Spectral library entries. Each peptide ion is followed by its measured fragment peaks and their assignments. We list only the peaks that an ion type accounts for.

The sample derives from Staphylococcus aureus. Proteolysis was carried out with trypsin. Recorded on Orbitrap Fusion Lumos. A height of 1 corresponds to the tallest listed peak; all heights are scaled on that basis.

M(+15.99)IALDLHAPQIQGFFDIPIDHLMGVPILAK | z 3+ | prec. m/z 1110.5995
"1749.892","0.12" (b16-64)
"1403.807","1.00" (y13)
"1219.638","0.14" (b11)
"1193.666","0.12" (y11)
"1106.558","0.42" (b10)
"1078.631","0.16" (y10)
"881.456","0.28" (b8)
"863.448","0.81" (b8-18)
"828.504","0.15" (y8)
"817.458","0.25" (b8-64)
"810.415","0.15" (b7)
"782.421","0.12" (a7)
"560.274","0.13" (b5)
"541.371","0.52" (y5)
"332.163","0.26" (b3)
"331.233","0.13" (y3)
"300.155","0.11" (internal-ALD)
"261.126","0.13" (b2)
"233.131","0.19" (a2)
"218.149","0.14" (y2)
"147.112","0.23" (y1)
"129.102","0.11" (y1-18)
"120.080","0.31" (Imm-F)
Certainty: confident

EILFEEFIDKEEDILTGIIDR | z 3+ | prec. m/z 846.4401
"1629.884","0.19" (y14)
"1516.788","0.18" (y13)
"1273.665","0.51" (y11)
"900.541","0.19" (y8)
"787.471","0.58" (y7)
"674.383","1.00" (y6)
"573.337","0.54" (y5)
"519.245","0.13" (internal-LFEE)
"516.310","0.10" (y4)
"406.161","0.18" (internal-FEE)
"356.217","0.10" (b3)
"338.204","0.11" (b3-18)
"277.118","0.13" (internal-FE)
"261.159","0.09" (internal-LF)
"243.133","0.32" (b2)
"233.165","0.12" (internal-LF-28)
"215.139","0.71" (a2)
"175.119","0.19" (y1)
"171.113","0.07" (internal-GI)
"120.080","0.42" (Imm-F)
Certainty: confident

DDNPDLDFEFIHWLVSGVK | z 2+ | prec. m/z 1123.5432
"1901.983","0.30" (y16)
"1689.893","0.13" (y14)
"1576.807","0.75" (y13)
"1461.794","0.35" (y12)
"1314.724","0.51" (y11)
"1185.678","0.51" (y10)
"1038.609","0.27" (y9)
"925.523","1.00" (y8)
"788.467","0.71" (y7)
"653.241","0.11" (b6-17)
"602.388","0.35" (y6)
"557.183","0.10" (b5)
"540.158","0.20" (b5-17)
"536.302","0.08" (internal-HWLV)
"489.304","0.27" (y5)
"441.198","0.64" (internal-PDLD)
"437.228","0.14" (internal-IHW)
"398.216","0.06" (internal-FIH)
"392.145","0.06" (internal-DFE)
"390.235","0.46" (y4)
"345.104","0.23" (b3)
"326.170","0.13" (internal-PDL)
"324.145","0.07" (internal-HW)
"303.202","0.10" (y3)
"296.152","0.06" (internal-HW-28)
"246.182","0.06" (y2)
"231.060","0.23" (b2)
"213.086","0.25" (internal-PD)
"147.112","0.19" (y1)
"130.086","0.08" (y1-17)
"129.102","0.10" (y1-18)
"120.080","0.07" (Imm-F)
"110.071","0.06" (Imm-H)
Certainty: confident

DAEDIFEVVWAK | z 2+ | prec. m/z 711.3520
"1106.590","0.47" (y9)
"878.478","1.00" (y7)
"503.297","0.21" (y4)
"431.139","0.50" (b4)
"404.230","0.35" (y3)
"316.113","0.15" (b3)
"201.123","1.00" (y2-17)
"187.071","0.36" (b2)
"159.076","0.31" (a2)
"120.080","0.37" (Imm-F)
Certainty: confident